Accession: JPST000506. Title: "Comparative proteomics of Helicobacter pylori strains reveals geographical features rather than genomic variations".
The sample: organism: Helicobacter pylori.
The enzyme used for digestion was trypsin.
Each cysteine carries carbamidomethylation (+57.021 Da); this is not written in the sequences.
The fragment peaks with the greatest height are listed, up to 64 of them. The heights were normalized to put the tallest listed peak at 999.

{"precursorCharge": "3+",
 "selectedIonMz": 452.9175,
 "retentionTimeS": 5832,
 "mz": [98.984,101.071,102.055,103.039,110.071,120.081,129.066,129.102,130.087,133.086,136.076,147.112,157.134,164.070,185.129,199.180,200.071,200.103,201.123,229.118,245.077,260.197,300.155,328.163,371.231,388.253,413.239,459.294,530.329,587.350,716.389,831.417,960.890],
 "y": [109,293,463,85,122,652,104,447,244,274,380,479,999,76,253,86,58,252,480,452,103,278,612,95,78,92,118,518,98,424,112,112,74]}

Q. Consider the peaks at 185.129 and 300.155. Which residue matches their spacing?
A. A residue mass of 115.027, that of aspartate (D), matches the observed gap of 115.026.

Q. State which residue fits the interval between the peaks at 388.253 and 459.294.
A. The interval measures 71.041 and matches alanine (A), residue mass 71.037.

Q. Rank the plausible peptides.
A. AIDLIDEGAAQLK - 99%

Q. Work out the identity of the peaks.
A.
imm Q: 101.071
imm E: 102.055
GA internal: 129.066
y1-H2O: 129.102
y1-NH3: 130.087
y1: 147.112
a2: 157.134
b2: 185.129
AQ internal: 200.103
ID-CO internal: 201.123
ID internal: 229.118
DE internal: 245.077
y2: 260.197
b3: 300.155
GAAQ internal: 328.163
y3-NH3: 371.231
y3: 388.253
b4: 413.239
y4: 459.294
y5: 530.329
y6: 587.350
y7: 716.389
y8: 831.417

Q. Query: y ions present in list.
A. y1, y2, y3, y4, y5, y6, y7 and y8.